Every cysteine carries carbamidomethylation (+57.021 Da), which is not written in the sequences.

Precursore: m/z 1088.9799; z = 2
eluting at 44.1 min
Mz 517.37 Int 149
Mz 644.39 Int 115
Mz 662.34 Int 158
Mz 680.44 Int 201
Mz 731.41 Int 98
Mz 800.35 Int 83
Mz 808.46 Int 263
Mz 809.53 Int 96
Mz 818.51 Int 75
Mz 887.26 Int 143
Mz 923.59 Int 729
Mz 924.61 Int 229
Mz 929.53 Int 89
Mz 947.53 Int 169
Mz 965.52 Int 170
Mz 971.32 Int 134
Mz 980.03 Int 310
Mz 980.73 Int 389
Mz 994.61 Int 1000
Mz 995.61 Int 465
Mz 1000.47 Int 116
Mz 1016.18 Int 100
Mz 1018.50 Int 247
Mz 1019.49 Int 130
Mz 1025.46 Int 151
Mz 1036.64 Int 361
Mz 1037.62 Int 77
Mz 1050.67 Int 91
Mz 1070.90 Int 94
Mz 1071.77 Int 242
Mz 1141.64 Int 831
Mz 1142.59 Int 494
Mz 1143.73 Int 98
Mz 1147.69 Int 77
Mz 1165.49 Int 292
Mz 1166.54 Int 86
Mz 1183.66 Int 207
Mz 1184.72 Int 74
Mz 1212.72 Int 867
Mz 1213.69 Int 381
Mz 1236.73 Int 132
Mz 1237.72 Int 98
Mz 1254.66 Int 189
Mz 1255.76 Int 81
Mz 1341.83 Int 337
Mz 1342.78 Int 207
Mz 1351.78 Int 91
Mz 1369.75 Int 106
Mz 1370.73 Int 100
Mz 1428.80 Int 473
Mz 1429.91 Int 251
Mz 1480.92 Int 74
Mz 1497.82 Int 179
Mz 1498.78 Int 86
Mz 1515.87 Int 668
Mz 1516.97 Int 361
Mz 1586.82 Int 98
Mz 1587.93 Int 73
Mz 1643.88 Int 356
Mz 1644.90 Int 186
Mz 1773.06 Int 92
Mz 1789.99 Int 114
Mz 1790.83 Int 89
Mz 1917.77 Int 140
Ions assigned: 517.37: y4 | 680.44: y5 | 923.59: y7 | 994.61: y8 | 1141.64: y9 | 1212.72: y10 | 1341.83: y11 | 1428.80: y12 | 1515.87: y13 | 1586.82: y14 | 1643.88: y15 | 1773.06: y16 | 887.26: y16^2+ | 980.03: y17^2+ | 662.34: b6 | 965.52: b9 | 1183.66: b11 | 1254.66: b12 | 1369.75: b13 | 1917.77: b17 | 644.39: b6-H2O | 731.41: b7-H2O | 818.51: b8-H2O | 947.53: b9-H2O | 1018.50: b10-H2O | 1236.73: b12-H2O | 808.46: y6 or a8 | 1036.64: b10 or y18-H2O^2+ | 1497.82: b14 or y13-H2O | 924.61: y7 13C | 995.61: y8 13C | 1019.49: b10-H2O 13C | 1142.59: y9 13C | 1184.72: b11 13C | 1213.69: y10 13C | 1237.72: b12-H2O 13C | 1255.76: b12 13C | 1342.78: y11 13C | 1370.73: b13 13C | 1429.91: y12 13C | 1516.97: y13 13C | 1587.93: y14 13C | 1644.90: y15 13C
Best hit: SMWEGASSEAFADQYEQLK
Confidence: 99%
Modified residues: none; Elemental formula: C95H137N23O34S; Precursor mass error: +1.5 ppm; Share of listed intensity explained: 82%; Backbone bonds with an ion: 15 of 18; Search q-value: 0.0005; Protein match: Protein YukE (yukE, C0SP85); Taxon: Bacillus subtilis; Measured neutral mass: 2175.945 Da; Residues whose order the peaks leave open: S1-M2, E16-Q17, L18-K19

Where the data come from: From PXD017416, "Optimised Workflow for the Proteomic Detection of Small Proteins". Sample from Bacillus subtilis subsp. subtilis str. 168. Recorded for this sample: strain: 168 trp+; material: cells (intracellular proteins); extract: Lys-C digest; method: LTQ Orbitrap Elite, CID. Tandem mass spectra were obtained by CID. Fragments were measured at unit resolution, so match them within 0.5 m/z.